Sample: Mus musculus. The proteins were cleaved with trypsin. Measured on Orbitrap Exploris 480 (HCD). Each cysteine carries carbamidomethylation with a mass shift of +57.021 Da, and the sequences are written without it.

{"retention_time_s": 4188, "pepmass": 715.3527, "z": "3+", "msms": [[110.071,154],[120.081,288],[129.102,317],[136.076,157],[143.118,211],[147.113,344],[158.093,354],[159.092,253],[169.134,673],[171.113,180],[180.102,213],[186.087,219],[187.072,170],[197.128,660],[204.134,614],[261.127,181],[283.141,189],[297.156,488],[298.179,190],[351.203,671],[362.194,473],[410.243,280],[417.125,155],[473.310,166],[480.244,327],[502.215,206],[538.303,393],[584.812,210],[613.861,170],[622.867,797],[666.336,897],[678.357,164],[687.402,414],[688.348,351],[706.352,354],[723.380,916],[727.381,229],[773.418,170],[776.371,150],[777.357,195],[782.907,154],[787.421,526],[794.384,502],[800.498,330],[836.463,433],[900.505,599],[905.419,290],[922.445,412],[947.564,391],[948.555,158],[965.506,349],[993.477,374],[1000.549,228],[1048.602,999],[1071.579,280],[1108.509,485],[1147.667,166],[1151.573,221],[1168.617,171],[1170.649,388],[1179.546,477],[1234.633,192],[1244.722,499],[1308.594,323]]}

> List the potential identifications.
PAQLGAQGLEADAQQWEFGK, probability 99%

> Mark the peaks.
147.113  y1+
204.134  y2+
351.203  y3+
480.244  y4+
794.384  y6+
922.445  y7+
993.477  y8+
1108.509  y9+
1179.546  y10+
1308.594  y11+
297.156  b3+
410.243  b4+
538.303  b6+
723.380  b8+
836.463  b9+
965.506  b10+
1151.573  b12+
129.102  y1-H2O+
776.371  y6-H2O+
777.357  y6-NH3+
905.419  y7-NH3+
706.352  b8-NH3+
143.118  internal-LG-CO
158.093  internal-QG-CO
171.113  internal-LG
186.087  internal-QG
187.072  internal-AD
120.081  imm(F)
159.092  imm(W)